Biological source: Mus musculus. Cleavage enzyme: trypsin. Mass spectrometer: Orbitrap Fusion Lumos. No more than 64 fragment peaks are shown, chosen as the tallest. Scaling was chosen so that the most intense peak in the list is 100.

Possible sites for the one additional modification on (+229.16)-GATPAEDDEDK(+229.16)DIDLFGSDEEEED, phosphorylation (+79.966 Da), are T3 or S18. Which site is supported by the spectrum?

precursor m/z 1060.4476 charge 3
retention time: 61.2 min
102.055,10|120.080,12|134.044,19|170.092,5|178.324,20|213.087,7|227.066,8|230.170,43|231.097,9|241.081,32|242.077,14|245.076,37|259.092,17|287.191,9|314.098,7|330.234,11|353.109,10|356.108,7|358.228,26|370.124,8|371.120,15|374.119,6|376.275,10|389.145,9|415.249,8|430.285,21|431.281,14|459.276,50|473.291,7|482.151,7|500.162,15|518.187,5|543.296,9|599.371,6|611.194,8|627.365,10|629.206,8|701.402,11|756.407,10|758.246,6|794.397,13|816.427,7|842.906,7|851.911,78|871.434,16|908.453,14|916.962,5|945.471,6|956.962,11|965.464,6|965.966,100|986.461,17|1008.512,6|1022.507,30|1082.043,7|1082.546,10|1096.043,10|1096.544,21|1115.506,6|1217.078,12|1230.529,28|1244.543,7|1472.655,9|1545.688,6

It sits on S18: (+229.16)-GATPAEDDEDK(+229.16)DIDLFGS(+79.97)DEEEED. The fragment evidence, b3 at 459.276, b12^2+ at 851.911 and b14^2+ at 965.966, agrees with S18 but not with T3.

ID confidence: 0.99
Peak assignments:
  102.055 immonium E
  120.080 immonium F
  134.044 y1
  230.170 whole tag
  231.097 int EE-CO
  241.081 int EE-H2O
  245.076 y2-H2O
  259.092 int EE
  287.191 b1
  330.234 a2
  358.228 b2
  374.119 y3-H2O
  431.281 a3
  459.276 b3
  473.291 int DK(+229.16)
  599.371 a5
  627.365 b5
  701.402 int DK(+229.16)DI
  756.407 b6
  794.397 b11^2+
  842.906 b12-H2O^2+
  851.911 b12^2+
  871.434 b7
  908.453 b13^2+
  956.962 b14-H2O^2+
  965.966 b14^2+
  986.461 b8
  1022.507 b15^2+
  1096.043 b16^2+
  1096.544 b16^2+ 13C
  1115.506 b9
  1230.529 b10